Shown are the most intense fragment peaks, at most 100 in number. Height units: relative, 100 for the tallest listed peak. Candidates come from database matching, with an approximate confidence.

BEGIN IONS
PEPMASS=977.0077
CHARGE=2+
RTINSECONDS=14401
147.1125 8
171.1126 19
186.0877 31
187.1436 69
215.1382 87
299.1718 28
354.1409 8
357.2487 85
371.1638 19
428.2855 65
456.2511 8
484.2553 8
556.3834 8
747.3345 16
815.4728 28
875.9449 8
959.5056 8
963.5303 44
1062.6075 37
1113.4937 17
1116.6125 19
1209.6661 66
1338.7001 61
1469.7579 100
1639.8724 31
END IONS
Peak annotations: 147.11 -> y1 +K; 357.25 -> y3 +PI; 428.29 -> y4 +A; 556.38 -> y5 +K; 963.53 -> y8 +EMF; 1062.61 -> y9 +V; 1209.67 -> y10 +F; 1338.70 -> y11 +E; 1469.76 -> y12 +M; 1639.87 -> y14 +GL; 186.09 -> b2 +AN; 371.16 -> b4 +QG; 484.26 -> b5 +L; 875.94 -> y15-NH3++; 354.14 -> b4-NH3; 171.11 -> int GL; 299.17 -> int QGL
Candidate sequences: {"ANQGLMEFVEMFKAPIK": "90%"}
Chemical formula: C89H141N21O24S2
Calculated monoisotopic mass: 1951.9900 Da
Intensity explained: 71%
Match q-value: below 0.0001
Protein: Protein kinase (yeaG, Q88QU0)
Location: 250-266
Taxon: Pseudomonas putida
Observed mass: 1952.001 Da

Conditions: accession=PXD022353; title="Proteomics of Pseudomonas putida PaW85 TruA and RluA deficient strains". The sample is from Pseudomonas putida KT2440. Sample details: strain: PaW85 (KT2440 isogenic); material: whole cells; genotype: rluA deletion; medium: M9 glucose + casamino acids; time: mid-log phase. Enzymatic digestion was performed using trypsin. Instrument | LTQ Orbitrap XL.